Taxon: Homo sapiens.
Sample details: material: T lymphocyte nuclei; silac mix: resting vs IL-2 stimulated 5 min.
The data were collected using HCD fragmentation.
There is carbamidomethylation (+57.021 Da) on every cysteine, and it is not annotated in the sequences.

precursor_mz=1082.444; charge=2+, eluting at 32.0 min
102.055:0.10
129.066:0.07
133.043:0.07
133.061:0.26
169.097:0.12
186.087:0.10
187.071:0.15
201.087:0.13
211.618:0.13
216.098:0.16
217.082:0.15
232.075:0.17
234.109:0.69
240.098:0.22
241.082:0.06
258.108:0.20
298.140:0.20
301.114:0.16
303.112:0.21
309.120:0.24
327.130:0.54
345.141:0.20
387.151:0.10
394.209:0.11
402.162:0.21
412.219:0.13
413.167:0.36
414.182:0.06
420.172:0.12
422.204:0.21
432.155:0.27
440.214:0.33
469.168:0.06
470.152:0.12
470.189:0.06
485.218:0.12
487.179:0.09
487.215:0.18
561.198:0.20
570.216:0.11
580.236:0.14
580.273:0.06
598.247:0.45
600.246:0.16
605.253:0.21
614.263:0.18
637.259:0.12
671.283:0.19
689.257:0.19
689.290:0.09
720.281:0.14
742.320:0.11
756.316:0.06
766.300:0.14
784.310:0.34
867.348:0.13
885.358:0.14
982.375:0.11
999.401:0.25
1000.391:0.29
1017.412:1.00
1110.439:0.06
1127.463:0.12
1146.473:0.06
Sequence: EQSICAAEEQPAEDGQGETN with an M+1 precursor [90%]
Molecular formula: C84H131N25O40S; Calculated monoisotopic mass: 2161.8706 Da; Share of listed intensity explained: 68%; From protein: Translocation protein SEC63 homolog (SEC63, Q9UGP8); Protein positions: 486-505; Measured neutral mass: 2162.873 Da (M+1 peak); Residues whose order the peaks leave open: E1-Q2, I4-A6, A7-Q10, P11-E13, G15-Q16, G17-E18
Annotated peaks: y10 = 1017.412, y2 = 234.109, b3-H2O = 327.130, internal PAEDGQ = 598.247, internal PAED = 413.167, b4-H2O = 440.214, internal CAAE = 432.155, y1 = 133.061, y10-H2O = 999.401, b2-H2O = 240.098, y4-H2O = 402.162, internal CAA = 303.112, y6 = 605.253, b3 = 345.141, b2 = 258.108, internal PAE = 298.140, b6-H2O = 671.283, internal CA = 232.075, y2-H2O = 216.098, b5-H2O = 600.246, internal DGQ = 301.114, y2-NH3 = 217.082, internal GE = 187.071, y7 = 720.281, internal AE = 201.087, y4 = 420.172, y11-H2O = 1127.463, internal PA = 169.097, b7-H2O = 742.320, internal GQ = 186.087, a1 = 102.055, internal EEQ = 387.151, b6 = 689.290, imm. C(cam) = 133.043, b2-NH3 = 241.082, b10 = 1146.473, internal PAEDG = 470.189